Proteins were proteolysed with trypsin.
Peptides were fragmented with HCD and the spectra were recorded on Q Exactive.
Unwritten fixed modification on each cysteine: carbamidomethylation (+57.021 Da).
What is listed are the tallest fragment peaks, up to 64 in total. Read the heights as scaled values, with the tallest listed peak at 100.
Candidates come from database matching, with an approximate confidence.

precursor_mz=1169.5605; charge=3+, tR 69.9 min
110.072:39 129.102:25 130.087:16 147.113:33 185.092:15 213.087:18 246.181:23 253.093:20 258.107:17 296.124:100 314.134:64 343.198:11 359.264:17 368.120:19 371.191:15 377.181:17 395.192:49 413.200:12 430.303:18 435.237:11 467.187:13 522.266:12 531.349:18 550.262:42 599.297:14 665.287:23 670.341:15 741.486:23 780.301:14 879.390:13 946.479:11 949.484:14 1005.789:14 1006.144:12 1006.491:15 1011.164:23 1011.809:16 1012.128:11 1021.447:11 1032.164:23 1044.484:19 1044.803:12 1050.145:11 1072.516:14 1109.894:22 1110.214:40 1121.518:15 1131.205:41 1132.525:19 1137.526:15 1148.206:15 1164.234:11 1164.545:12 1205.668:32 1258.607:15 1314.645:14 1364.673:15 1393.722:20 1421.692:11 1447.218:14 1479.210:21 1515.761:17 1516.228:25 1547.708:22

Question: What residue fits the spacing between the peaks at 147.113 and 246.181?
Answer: The gap is 99.068, which matches valine (V), residue mass 99.068.

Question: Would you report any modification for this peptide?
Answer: Yes, the peptide has oxidation on M22.

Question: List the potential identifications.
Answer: DPTVHDDVLELEMDELNRHECM(+15.99)APLTALVK, 0.95

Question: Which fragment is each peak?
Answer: 110.072 is Imm-H; 129.102 is y1-H2O; 130.087 is y1-NH3; 147.113 is y1; 185.092 is a2; 213.087 is b2; 246.181 is y2; 253.093 is int HD; 296.124 is b3-H2O; 314.134 is b3; 359.264 is y3; 368.120 is int HDD; 395.192 is b4-H2O; 413.200 is b4; 430.303 is y4; 435.237 is int PTVH; 467.187 is int VHDD; 522.266 is a5; 531.349 is y5; 550.262 is b5; 665.287 is b6; 741.486 is y7; 879.390 is b8; 949.484 is y16(2+); 1072.516 is y18(2+); 1121.518 is b10; 1314.645 is y22(2+); 1421.692 is y24(2+); 1479.210 is y25(2+)

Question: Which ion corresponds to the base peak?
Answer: Identity of m/z 296.124: b3-H2O - the first 3 residues (DPT), charge 1+ after loss of water.

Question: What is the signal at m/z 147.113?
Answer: You are looking at y1 at m/z 147.113, which corresponds to the last residue (K), charge 1+.

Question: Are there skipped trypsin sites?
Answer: 1 (after R18).